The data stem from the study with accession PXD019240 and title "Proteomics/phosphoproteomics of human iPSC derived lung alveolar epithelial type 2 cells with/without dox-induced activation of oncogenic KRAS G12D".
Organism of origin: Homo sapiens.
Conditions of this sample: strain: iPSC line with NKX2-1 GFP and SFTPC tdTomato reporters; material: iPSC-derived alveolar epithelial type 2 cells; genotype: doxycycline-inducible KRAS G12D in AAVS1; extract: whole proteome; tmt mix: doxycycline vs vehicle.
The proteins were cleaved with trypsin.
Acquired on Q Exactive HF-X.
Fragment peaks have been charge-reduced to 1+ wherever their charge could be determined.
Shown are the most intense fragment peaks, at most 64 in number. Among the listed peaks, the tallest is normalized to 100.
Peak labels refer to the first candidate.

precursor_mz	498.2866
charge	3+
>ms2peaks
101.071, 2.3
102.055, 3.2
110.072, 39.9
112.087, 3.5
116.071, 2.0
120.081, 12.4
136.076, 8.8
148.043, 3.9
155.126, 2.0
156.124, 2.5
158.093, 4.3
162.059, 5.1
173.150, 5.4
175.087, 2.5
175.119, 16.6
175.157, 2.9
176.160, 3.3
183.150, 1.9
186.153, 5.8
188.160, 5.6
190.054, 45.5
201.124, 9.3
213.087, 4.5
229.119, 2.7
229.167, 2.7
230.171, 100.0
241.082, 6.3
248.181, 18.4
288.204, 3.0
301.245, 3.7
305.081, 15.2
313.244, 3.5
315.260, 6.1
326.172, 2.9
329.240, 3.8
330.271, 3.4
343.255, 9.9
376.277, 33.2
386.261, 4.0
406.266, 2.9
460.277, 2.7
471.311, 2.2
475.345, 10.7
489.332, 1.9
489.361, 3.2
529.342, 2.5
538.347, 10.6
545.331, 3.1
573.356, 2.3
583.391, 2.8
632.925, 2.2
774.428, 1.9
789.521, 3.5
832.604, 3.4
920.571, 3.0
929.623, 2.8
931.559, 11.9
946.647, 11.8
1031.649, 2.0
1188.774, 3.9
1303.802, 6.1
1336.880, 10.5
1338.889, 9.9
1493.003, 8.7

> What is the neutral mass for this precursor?
The expression (m/z − 1.00728) × 3 evaluates to 1491.838 Da.

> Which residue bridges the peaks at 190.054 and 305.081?
Difference 115.027, in line with aspartate (D) (residue mass 115.027).

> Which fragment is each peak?
376.277 = y1; 475.345 = y2; 832.604 = y3; 946.647 = y4; 538.347 = y5++; 1188.774 = y6; 1303.802 = y7; 190.054 = b1; 305.081 = b2; 929.623 = y4-NH3; 529.342 = y5-H2O++; 241.082 = b2-CH4SO; 162.059 = a1; 102.055 = imm. E; 230.171 = intact tag

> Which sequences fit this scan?
[Acetyl]-M[Oxidation]DLENK[TMT6plex]VK[TMT6plex]
Probability correct: 99%

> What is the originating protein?
Testin (TES, Q9UGI8), residues 1 to 8.

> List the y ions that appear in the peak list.
y1, y2, y3, y4, y5, y6 and y7.

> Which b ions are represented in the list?
b1 and b2.

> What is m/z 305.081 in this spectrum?
At m/z 305.081 the ion is b2, which denotes the first 2 residues (MD), charge 1+.